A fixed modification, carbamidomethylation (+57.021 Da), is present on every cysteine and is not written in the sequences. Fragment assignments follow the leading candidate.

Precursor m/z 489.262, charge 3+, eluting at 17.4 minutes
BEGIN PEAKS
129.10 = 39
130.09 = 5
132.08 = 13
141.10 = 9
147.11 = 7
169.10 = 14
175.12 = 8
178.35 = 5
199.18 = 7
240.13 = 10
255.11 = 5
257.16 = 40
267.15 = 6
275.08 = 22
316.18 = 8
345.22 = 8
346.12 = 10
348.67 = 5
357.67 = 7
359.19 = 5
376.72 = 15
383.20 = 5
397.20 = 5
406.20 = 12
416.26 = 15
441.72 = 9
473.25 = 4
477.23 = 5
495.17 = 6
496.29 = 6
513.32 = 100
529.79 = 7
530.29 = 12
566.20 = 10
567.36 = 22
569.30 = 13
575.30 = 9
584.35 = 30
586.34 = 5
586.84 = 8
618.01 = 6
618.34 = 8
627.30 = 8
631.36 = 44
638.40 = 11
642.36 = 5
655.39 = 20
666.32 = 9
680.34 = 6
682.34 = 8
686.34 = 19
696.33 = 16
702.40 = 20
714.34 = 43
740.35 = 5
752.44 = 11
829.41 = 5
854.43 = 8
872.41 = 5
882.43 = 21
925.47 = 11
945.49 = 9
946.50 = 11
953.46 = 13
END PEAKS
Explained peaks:
- int(PA-CO), 141.10
- int(PA), 169.10
- y1, 175.12
- int(PAA), 240.13
- y5²⁺, 257.16
- y3, 345.22
- b8-H2O²⁺, 348.67
- b8²⁺, 357.67
- b3, 359.19
- y8²⁺, 376.72
- b9-H2O²⁺, 397.20
- b9²⁺, 406.20
- y4, 416.26
- b10²⁺, 441.72
- b11²⁺, 477.23
- y5-NH3, 496.29
- y5, 513.32
- y6, 584.35
- b7, 627.30
- y7, 655.39
- a8, 686.34
- b8-H2O, 696.33
- b8, 714.34
- y8, 752.44
- a10, 854.43
- b10, 882.43
- a11, 925.47
- b11, 953.46
Proposed sequence: AMRPGGGSPAAPAGLR 0.99
PTMs: none | Matched intensity: 55% | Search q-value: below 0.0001 | Order taken from the database: A1-R3, P4-G7, G14-L15

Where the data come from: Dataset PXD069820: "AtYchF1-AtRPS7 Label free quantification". The origin of the sample is Arabidopsis thaliana. Sample conditions: material: whole seedlings; time: 11 days old. Protease: trypsin. Spectra from Orbitrap Fusion Lumos, fragmentation method HCD.